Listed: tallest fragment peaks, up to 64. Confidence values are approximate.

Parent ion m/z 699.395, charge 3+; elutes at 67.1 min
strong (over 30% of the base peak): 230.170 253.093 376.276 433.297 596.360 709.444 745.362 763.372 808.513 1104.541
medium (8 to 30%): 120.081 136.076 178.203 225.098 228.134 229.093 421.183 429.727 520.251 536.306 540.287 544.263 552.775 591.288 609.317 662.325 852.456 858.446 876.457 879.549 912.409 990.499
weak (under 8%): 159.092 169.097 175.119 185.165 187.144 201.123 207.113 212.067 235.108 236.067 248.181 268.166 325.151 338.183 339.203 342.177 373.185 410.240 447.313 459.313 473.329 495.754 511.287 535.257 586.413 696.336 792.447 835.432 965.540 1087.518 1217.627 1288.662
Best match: DHPAVAATLNNLAVLYGK[+229.1629] [very high, 99%]
Modifications: a TMT 6/10/11-plex tag on K18
Chemical formula: C92[13C]4H155N24[15N]O27
Calculated mass: 2095.1629 Da
Measured neutral mass: 2095.163 Da
Peak labels:
376.276: y(1)
433.297: y(2)
596.360: y(3)
709.444: y(4)
808.513: y(5)
879.549: y(6)
253.093: b(2)
421.183: b(4)
520.251: b(5)
591.288: b(6)
662.325: b(7)
763.372: b(8)
876.457: b(9)
990.499: b(10)
495.754: b(10)²⁺
1104.541: b(11)
552.775: b(11)²⁺
1217.627: b(12)
609.317: b(12)²⁺
1288.662: b(13)
745.362: b(8)-H2O
373.185: b(8)-H2O²⁺
858.446: b(9)-H2O
429.727: b(9)-H2O²⁺
1087.518: b(11)-NH3
544.263: b(11)-NH3²⁺
225.098: a(2)
169.097: int PA
228.134: int LN
229.093: int NN
268.166: int PAV
339.203: int PAVA
342.177: int LNN
410.240: int PAVAA
511.287: int PAVAAT
136.076: immonium Y
230.170: intact tag

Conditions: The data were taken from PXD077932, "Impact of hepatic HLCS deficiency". The sample was obtained from Mus musculus. Conditions of this sample: run type: fraction series; material: liver; genotype: Hlcs floxed; time: 24 h fasted; tmt mix: eGFP-injected control and iCre-injected Hlcs liver knockout; fraction: 10. Digestion: trypsin. Instrument: Orbitrap Fusion Lumos (fragmentation by HCD).